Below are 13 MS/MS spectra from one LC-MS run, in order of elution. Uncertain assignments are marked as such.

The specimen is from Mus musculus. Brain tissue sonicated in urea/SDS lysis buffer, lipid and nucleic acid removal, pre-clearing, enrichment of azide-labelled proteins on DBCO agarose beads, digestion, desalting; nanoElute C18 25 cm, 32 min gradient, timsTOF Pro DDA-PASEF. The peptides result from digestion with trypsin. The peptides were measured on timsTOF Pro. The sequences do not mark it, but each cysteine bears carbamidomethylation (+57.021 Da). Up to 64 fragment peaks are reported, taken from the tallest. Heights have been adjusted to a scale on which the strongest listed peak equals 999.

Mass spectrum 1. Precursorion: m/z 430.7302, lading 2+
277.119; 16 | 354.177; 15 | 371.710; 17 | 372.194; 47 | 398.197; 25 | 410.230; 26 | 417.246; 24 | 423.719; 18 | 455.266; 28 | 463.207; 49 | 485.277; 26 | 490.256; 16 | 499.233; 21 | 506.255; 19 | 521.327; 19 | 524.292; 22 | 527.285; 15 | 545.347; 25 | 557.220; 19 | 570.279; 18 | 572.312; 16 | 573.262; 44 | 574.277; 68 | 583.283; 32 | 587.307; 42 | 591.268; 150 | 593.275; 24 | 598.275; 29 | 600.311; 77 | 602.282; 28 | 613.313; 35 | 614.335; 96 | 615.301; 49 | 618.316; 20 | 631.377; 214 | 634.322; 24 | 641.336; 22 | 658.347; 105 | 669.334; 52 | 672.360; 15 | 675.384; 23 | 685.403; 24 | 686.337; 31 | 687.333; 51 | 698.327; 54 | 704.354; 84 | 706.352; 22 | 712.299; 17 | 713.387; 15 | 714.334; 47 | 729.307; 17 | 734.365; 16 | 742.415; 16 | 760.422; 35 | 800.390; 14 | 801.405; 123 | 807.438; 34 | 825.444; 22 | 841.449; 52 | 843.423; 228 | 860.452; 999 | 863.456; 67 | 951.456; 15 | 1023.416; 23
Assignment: RIQGCAR
Match confidence: fairly confident, 90%
Mods: only the fixed ones
Precursor error: +1.4 ppm
Neutral mass: 859.446 Da
Matched peaks:
860.452,parent
591.268,y5
658.347,a6
704.354,y6
687.333,y6-17
615.301,b5
463.207,y4
587.307,a5
686.337,b6
598.275,b5-17
455.266,b4

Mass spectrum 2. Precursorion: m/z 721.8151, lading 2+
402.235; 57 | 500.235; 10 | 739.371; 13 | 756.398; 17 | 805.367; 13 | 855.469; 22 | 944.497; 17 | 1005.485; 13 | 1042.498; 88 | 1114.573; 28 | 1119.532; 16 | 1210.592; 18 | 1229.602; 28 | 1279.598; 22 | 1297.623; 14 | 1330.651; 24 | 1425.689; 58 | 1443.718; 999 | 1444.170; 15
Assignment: YCNSLDEEEKR
Match confidence: fairly confident, 90%
Mods: only the fixed ones
Precursor error: +0.9 ppm
Neutral mass: 1441.616 Da
Matched peaks:
1119.532,y9
805.367,y6
1005.485,y8

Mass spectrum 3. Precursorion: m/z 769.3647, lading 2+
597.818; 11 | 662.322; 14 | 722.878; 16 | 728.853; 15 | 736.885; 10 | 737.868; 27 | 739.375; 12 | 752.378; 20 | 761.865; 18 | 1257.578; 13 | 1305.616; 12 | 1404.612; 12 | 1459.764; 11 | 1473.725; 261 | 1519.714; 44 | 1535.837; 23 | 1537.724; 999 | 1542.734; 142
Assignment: TNAAAM[Oxidation]NM[Oxidation]GRPFPK
Match confidence: tentative, 60%
Also possible: anything else [tentative, 40%]
Neutral mass: 1536.715 Da
Matched peaks:
1537.724,parent
1305.616,y12-17

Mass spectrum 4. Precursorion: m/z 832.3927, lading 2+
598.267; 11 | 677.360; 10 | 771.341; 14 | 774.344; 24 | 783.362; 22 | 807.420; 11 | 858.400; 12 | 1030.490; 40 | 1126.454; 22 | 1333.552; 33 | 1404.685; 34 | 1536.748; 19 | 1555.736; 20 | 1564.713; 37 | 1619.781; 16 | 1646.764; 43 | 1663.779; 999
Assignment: VCTSSVHSESCVIAK
Match confidence: fairly confident, 90%
Mods: only the fixed ones
Precursor error: +0.2 ppm
Neutral mass: 1662.771 Da
Matched peaks:
1663.779,parent
1030.490,y9
1564.713,y14
1404.685,y13
1333.552,b12
774.344,y14-17(2+)
771.341,b7
677.360,y6

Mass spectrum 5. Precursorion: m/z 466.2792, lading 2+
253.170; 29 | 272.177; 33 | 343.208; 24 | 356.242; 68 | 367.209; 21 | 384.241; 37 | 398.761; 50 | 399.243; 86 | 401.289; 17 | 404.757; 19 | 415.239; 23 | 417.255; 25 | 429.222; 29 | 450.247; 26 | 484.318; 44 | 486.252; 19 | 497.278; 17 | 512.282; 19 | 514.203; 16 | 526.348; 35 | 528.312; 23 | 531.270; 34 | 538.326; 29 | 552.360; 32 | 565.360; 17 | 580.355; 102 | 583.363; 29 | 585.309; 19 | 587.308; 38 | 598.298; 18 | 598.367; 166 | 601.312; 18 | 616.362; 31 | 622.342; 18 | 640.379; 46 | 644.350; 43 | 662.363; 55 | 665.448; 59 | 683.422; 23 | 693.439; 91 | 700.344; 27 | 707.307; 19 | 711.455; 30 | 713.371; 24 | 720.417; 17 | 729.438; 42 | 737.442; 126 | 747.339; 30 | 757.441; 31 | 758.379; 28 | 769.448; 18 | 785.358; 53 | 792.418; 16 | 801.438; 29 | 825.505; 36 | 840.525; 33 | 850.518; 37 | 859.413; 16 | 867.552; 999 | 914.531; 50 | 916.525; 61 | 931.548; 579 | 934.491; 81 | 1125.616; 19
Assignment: LRNM[Oxidation]LIR
Match confidence: fairly confident, 90%
Mods: oxidation on M4
Precursor error: +0.6 ppm
Neutral mass: 930.544 Da
Matched peaks:
931.548,parent
598.367,y5-64
580.355,b5-64
693.439,b6-64
356.242,a3
662.363,y5
644.350,b5
384.241,b3
531.270,b4
757.441,b6
616.362,a5
801.438,y6-17
253.170,b2-17
367.209,b3-17
401.289,y3

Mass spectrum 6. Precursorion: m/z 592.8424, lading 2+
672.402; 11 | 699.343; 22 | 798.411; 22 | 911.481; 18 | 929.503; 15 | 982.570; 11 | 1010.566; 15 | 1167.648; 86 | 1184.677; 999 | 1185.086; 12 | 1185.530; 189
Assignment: RVQEGEVLVR
Match confidence: fairly confident, 90%
Mods: none
Precursor error: +2.5 ppm
Neutral mass: 1183.670 Da
Matched peaks:
1184.677,parent
699.343,b6
798.411,b7
911.481,b8
1010.566,b9
929.503,y8
672.402,y6
982.570,a9

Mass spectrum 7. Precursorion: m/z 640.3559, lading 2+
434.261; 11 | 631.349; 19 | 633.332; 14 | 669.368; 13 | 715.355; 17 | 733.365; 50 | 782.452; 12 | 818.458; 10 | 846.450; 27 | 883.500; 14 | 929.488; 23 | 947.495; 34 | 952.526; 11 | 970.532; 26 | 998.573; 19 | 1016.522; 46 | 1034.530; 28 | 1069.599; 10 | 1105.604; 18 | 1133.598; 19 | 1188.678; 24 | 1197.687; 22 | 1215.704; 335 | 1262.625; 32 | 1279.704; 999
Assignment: RAAM[Oxidation]SVTLTSVK
Match confidence: fairly confident, 90%
Mods: oxidation on M4
Precursor error: +0.5 ppm
Neutral mass: 1278.697 Da
Matched peaks:
1279.704,parent
733.365,b7
1016.522,b10-18
947.495,b9
1034.530,b10
846.450,b8
970.532,b10-64
929.488,b9-18
1133.598,b11
631.349,parent-18(2+)
1105.604,a11
715.355,b7-18
883.500,b9-64
669.368,b7-64
782.452,b8-64
434.261,y4
818.458,a8
1069.599,b11-64

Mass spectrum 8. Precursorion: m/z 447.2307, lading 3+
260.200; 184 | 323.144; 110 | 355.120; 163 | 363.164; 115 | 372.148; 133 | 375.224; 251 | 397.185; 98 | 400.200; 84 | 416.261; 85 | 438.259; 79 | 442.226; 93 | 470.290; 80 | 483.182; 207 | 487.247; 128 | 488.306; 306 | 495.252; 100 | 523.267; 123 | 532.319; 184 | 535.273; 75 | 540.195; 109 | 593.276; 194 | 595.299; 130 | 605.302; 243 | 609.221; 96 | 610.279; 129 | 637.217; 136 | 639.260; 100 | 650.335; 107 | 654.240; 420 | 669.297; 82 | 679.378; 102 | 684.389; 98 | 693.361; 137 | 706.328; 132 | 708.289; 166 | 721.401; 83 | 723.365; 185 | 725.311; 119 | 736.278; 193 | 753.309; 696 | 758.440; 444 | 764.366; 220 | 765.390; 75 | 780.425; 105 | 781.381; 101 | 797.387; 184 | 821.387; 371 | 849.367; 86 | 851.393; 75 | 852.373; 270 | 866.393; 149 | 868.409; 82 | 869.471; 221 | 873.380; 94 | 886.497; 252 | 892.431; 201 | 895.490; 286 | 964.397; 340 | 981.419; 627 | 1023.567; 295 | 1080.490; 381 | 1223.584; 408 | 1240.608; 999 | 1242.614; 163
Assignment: VCGHQGNVLDIK
Match confidence: confident, 99%
Mods: only the fixed ones
Precursor error: -0.9 ppm
Neutral mass: 1338.670 Da
Matched peaks:
1240.608,y11
753.309,b7
758.440,y7
1223.584,y11-17
1080.490,b10
488.306,y4
1023.567,y9
852.373,b8
886.497,y8
375.224,y3
869.471,y8-17
736.278,b7-17
260.200,y2
355.120,int CGH
725.311,a7
323.144,int GHQ
639.260,b6
684.389,y6-17
442.226,int NVLD

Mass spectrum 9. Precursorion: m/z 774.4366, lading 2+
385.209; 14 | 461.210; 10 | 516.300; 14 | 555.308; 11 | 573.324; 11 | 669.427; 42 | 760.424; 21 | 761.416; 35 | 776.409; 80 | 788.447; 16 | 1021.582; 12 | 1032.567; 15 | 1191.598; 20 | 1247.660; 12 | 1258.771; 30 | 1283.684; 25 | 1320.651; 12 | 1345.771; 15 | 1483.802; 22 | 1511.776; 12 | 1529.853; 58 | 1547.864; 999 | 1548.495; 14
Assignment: TTSLLGSKPSLQTSK
Match confidence: fairly confident, 90%
Mods: none
Precursor error: +1.3 ppm
Neutral mass: 1546.859 Da
Matched peaks:
1547.864,parent
760.424,y7
788.447,b8
1345.771,y13
1032.567,y10
385.209,b4-18
516.300,b5
555.308,b6-18
573.324,b6

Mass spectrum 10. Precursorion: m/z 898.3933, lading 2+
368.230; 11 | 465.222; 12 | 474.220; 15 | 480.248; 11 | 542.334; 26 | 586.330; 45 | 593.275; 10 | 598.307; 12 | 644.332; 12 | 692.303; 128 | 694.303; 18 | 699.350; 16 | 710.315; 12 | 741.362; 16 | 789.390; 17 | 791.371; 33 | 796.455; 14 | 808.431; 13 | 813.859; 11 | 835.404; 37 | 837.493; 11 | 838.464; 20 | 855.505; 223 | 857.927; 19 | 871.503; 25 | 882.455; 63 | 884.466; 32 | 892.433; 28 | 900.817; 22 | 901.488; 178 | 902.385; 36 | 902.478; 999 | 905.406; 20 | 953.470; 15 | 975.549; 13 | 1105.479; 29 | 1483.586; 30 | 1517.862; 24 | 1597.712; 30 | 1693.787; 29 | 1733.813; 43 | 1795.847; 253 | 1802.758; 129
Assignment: EALCGCSLNVPTM[Oxidation]DGR
Match confidence: tentative, 60%
Also possible: anything else [tentative, 40%]
Neutral mass: 1794.772 Da
Matched peaks:
692.303,y6
791.371,y7
905.406,y8

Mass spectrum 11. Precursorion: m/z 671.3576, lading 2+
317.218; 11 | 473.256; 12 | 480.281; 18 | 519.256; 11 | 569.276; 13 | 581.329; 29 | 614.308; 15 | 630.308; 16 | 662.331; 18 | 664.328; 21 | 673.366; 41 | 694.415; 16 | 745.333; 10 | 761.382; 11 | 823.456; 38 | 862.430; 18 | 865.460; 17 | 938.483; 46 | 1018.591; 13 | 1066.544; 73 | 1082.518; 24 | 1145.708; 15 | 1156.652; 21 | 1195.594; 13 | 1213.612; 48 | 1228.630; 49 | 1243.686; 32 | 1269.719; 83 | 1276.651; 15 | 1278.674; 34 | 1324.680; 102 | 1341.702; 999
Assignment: KFQDEITYGLK
Match confidence: confident, 99%
Mods: none
Precursor error: +2.3 ppm
Neutral mass: 1340.701 Da
Matched peaks:
1341.702,parent
1066.544,y9
1213.612,y10
938.483,y8
823.456,y7
581.329,y5
1082.518,b9
480.281,y4
862.430,b7
694.415,y6
1195.594,b10
317.218,y3
519.256,b4
761.382,b6

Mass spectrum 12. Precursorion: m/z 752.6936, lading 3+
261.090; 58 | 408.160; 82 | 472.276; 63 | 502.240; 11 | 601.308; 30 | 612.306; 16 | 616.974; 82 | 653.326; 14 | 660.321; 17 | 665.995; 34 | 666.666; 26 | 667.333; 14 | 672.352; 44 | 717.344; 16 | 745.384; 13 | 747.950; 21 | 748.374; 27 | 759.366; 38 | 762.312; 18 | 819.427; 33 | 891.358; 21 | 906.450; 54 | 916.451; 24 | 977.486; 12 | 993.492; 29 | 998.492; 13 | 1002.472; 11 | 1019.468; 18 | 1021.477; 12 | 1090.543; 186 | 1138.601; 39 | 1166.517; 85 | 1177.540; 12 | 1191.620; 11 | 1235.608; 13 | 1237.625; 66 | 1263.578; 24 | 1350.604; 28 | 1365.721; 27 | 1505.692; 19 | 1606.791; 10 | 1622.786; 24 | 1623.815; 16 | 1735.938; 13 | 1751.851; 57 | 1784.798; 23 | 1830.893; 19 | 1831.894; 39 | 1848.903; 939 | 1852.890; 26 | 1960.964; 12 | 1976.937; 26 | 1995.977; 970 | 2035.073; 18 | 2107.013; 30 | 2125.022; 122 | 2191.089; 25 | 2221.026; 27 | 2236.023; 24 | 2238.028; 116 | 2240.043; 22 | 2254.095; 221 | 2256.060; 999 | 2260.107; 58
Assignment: MEFPEQEKFPSSFAEPLDK
Match confidence: confident, 99%
Mods: none
Precursor error: +5.9 ppm
Neutral mass: 2255.059 Da
Matched peaks:
2256.060,parent
1995.977,y17
1848.903,y16
1090.543,y10
2125.022,y18
1166.517,b9
616.974,y16(3+)
408.160,b3
1237.625,y11
472.276,y4
261.090,b2
1751.851,y15
906.450,y8
672.352,y6
1831.894,y16-17
759.366,int PEQEKF
665.995,y17(3+)
819.427,y7
2107.013,y18-18
601.308,y5
993.492,y9
1350.604,b11
1365.721,y12
1976.937,b17-18
916.451,y16-17(2+)
1622.786,y14
1263.578,b10
1784.798,b15
891.358,b7
1830.893,y16-18
1019.468,b8
762.312,b6
998.492,y17(2+)

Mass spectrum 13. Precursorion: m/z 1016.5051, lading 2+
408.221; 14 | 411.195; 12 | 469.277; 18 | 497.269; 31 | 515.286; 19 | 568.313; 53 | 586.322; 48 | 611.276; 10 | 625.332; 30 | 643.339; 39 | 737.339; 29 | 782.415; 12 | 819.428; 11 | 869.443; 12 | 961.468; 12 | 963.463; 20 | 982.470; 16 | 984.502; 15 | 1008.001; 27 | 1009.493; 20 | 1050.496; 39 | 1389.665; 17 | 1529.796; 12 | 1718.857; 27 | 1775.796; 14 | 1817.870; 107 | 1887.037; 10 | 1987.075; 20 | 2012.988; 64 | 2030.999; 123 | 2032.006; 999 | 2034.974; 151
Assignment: TLGTAAAGPELAELQEM[Oxidation]WK
Match confidence: fairly confident, 90%
Mods: oxidation on M17
Precursor error: -1.3 ppm
Neutral mass: 2030.996 Da
Matched peaks:
2032.006,parent
1817.870,y17
568.313,b7-18
586.322,b7
1050.496,y8
643.339,b8
497.269,b6-18
625.332,b8-18
737.339,y5
1008.001,parent-17(2+)
515.286,b6
1389.665,y11
869.443,b10